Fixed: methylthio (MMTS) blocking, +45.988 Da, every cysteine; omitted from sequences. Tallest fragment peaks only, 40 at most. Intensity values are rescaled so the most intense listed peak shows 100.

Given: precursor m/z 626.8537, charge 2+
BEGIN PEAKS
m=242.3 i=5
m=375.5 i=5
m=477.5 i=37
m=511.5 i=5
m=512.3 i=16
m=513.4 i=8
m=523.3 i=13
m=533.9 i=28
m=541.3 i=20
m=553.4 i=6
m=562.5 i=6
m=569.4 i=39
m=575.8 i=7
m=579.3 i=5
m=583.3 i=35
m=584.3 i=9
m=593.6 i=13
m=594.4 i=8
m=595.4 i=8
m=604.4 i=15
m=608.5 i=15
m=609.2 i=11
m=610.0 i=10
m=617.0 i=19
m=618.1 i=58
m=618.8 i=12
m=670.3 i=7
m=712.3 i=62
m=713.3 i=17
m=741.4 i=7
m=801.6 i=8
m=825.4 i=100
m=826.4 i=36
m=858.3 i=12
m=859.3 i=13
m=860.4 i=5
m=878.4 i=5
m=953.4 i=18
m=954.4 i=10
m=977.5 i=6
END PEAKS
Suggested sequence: DALKLEAHVTR [near certain]
Share of listed intensity explained: 74% | Bond coverage: 9 of 10 | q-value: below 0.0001 | Residues whose order the peaks leave open: T10-R11
Assignments: y4 512.3, y5 583.3, y6 712.3, y7 825.4, y8 953.4, y8^2 477.5, y9^2 533.9, y10^2 569.4, b5 541.3, b6 670.3, b7 741.4, b8 878.4, b9 977.5, b5-H2O 523.3, parent-H2O^2 618.1, parent-NH3^2 618.8, y5+i 584.3, y6+i 713.3, y7+i 826.4, y8+i 954.4

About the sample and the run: Material from Bemisia tabaci was analysed. Sample details: material: whole adult insects; medium: cotton seedlings. Enzymatic digestion was performed using trypsin. For these measurements the instrument was LTQ Orbitrap Velos. Fragment masses are of low resolution, good to about 0.5 m/z.